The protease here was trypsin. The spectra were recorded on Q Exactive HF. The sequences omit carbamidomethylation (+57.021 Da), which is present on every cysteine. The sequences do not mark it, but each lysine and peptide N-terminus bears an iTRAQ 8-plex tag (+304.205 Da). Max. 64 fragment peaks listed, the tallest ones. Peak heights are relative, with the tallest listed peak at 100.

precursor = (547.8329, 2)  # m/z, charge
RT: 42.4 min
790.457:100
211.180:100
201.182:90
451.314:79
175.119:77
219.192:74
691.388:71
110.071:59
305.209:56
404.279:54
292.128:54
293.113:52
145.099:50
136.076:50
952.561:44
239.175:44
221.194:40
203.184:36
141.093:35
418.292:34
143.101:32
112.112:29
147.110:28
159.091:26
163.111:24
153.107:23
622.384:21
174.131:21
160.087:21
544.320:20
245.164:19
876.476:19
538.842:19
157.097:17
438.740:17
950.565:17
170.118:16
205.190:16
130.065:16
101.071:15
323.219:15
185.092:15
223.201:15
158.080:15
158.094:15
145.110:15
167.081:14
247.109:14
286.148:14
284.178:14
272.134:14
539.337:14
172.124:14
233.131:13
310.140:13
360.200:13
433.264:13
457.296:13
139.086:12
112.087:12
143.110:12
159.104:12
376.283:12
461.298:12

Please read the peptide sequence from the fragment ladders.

With m/z 547.8329 and charge 2+, the precursor has a neutral mass of 1093.651 Da.

Start at 19.018 (water plus a proton) and follow the y series from the C-terminus:
y1 175.119: +156.101 = R
y3 360.200: +185.081 = perhaps A + N, or G + Q (order unknown)
y5 544.320: +184.120 = perhaps A + L/I (order unknown)
y6 691.388: +147.068 = F
Difference between MH+ and the last y ion: 403.27 = V with the terminal +304.21

Take a proton (1.007) as the start and read the b series from the N-terminus:
b1 404.279: +403.272 = V with the terminal +304.21
b3 622.384: +218.105 = perhaps A + F (order unknown)

The complement of y 544.320 lies 71.04 from b 622.384: A
The complement of y 360.200 lies 113.08 from b 622.384: L/I

Sequence with mass gaps: VFAL<gap 185.081>R. Leu and Ile weigh the same, so both are written L.

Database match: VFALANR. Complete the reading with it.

185.081 = AN (calculated 185.080)
The whole peptide comes to 1093.655 Da, against 1093.651 measured.

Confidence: highly likely
Alternative assignments: VFALGQR (less likely)
Ions assigned (first sequence): 175.119 y_1, 360.200 y_3, 544.320 y_5, 691.388 y_6, 404.279 b_1, 622.384 b_3, 158.094 y_1-NH3, 272.134 y_2-NH3, 376.283 a_1, 112.087 imm. R-NH3